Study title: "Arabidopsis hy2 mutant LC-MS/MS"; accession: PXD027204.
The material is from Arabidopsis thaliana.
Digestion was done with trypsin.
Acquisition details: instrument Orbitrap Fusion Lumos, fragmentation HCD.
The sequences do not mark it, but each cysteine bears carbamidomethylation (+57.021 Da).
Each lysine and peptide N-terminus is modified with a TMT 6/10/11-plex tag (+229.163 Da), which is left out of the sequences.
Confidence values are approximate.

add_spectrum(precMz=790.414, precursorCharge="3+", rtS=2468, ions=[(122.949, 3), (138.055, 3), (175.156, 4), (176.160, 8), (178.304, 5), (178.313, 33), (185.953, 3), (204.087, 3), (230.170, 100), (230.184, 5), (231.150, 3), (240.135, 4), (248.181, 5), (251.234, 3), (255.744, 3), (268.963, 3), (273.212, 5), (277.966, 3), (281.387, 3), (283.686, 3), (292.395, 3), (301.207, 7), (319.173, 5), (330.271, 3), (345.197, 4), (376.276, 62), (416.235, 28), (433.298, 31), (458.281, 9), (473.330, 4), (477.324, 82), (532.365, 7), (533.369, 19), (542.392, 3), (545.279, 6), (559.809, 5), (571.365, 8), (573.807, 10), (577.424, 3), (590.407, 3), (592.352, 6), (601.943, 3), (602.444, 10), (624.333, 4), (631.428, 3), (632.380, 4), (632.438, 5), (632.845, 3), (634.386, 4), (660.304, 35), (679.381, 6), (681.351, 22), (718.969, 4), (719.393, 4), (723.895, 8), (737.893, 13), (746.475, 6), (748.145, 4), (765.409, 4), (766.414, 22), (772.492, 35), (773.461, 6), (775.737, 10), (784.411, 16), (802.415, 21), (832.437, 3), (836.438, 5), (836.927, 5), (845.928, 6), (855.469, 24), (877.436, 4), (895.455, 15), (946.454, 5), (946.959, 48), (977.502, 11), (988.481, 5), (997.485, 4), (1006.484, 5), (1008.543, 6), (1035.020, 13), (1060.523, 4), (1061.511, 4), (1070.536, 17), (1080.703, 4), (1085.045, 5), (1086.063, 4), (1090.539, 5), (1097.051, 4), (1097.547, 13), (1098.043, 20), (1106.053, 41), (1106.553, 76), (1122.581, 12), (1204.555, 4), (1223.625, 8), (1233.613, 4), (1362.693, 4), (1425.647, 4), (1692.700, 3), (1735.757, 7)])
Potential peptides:
* ADEDEKTNLESSDTK 99%
Modifications: only the fixed ones | Molecular formula: C90[13C]12H168N21[15N]3O39 | Bond coverage: 13 of 14 | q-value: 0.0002 | Neutral mass: 2368.220 Da
Peak annotations: {"376.276": "y1", "477.324": "y2", "592.352": "y3", "679.381": "y4", "766.414": "y5", "895.455": "y6", "1008.543": "y7", "1122.581": "y8", "1223.625": "y9", "855.469": "y11++", "977.502": "y13++", "1035.020": "y14++", "301.207": "b1", "416.235": "b2", "545.279": "b3", "660.304": "b4", "573.807": "b6++", "624.333": "b7++", "681.351": "b8++", "737.893": "b9++", "802.415": "b10++", "845.928": "b11++", "946.959": "b13++", "997.485": "b14++", "836.927": "b11-H2O++", "988.481": "b14-H2O++", "273.212": "a1", "784.411": "parent-H2O+++", "230.170": "whole tag"}